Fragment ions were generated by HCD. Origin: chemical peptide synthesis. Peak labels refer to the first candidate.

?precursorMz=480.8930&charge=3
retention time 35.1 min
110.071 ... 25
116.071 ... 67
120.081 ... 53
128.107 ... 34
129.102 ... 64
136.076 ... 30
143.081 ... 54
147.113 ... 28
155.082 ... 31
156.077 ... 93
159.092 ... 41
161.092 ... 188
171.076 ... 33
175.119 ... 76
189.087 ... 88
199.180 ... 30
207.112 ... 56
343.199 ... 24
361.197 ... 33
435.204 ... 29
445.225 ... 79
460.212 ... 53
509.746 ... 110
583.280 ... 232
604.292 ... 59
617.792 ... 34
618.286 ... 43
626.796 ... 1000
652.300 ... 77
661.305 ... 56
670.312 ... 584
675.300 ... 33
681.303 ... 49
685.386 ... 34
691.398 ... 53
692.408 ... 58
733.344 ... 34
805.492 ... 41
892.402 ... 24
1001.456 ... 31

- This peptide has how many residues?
  The peptide is 11 residues long.

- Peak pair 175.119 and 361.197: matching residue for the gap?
  The peaks are 186.078 apart, matching tryptophan (W) with residue mass 186.079.

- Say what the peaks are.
  175.119: y1
361.197: y2
733.344: y5
445.225: y6++
509.746: y7++
583.280: y8++
626.796: y9++
670.312: y10++
189.087: b2
1001.456: y7-NH3
617.792: y9-H2O++
618.286: y9-NH3++
661.305: y10-H2O++
171.076: b2-H2O
161.092: a2
120.081: F immonium
159.092: W immonium

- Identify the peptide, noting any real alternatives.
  {"TSSFEREGWWR": "99%"}

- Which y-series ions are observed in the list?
  y1, y2, y5, y6, y7, y8, y9 and y10.